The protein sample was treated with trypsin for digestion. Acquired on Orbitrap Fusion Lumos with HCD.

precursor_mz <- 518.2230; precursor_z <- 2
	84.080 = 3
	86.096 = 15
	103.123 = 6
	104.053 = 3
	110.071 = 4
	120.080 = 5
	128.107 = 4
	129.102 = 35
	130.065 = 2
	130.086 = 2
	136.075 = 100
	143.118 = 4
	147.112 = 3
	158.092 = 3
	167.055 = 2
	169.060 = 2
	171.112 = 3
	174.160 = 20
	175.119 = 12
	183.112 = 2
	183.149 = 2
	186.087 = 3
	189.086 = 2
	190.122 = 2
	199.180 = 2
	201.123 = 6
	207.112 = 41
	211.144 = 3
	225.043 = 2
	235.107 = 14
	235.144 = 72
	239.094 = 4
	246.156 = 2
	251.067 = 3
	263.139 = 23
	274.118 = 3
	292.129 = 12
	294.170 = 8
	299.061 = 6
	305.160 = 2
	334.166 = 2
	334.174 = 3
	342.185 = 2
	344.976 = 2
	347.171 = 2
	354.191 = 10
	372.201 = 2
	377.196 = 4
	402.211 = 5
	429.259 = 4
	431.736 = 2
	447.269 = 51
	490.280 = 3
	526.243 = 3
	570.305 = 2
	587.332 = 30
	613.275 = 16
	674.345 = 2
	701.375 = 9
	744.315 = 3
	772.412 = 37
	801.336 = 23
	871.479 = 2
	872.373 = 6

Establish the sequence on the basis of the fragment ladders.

Precursor (2+) at m/z 518.2230: neutral mass 1034.431 Da.

The y ladder begins at 19.018 (water plus a proton) and is read from the C-terminus:
y1 175.119: +156.101 = R
y(n) 526.243: +351.124 = an unassigned stretch
y(n) 613.275: +87.032 = S
y(n) 744.315: +131.040 = M
y(n) 801.336: +57.021 = G
y(n) 872.373: +71.037 = A
Interval from the last y ion to the full peptide (MH+): 163.07 = Y

The b-ion series, read from the N-terminus, with a start of 1.007 (one proton):
b2 235.107: +234.100 = maybe A + Y, or F + S, or H + P; order not shown
b3 292.129: +57.022 = G

Combined: YAGMS<351.124>R. These steps give only the mass of each gap.

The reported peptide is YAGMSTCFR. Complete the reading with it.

- TCF: calculated 351.125, observed 351.124
Calculated mass 1034.431 Da; observed 1034.431 Da.

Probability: 99%
Fragment ions:
- 136.08: immonium Y
- 207.11: a2
- 801.34: y7
- 613.28: y5
- 235.11: b2
- 292.13: b3
- 175.12: y1
- 872.37: y8
- 120.08: immonium F
- 274.12: b3-H2O
- 526.24: y4
- 104.05: immonium M
- 744.32: y6
- 158.09: y1-NH3
- 305.16: y2-NH3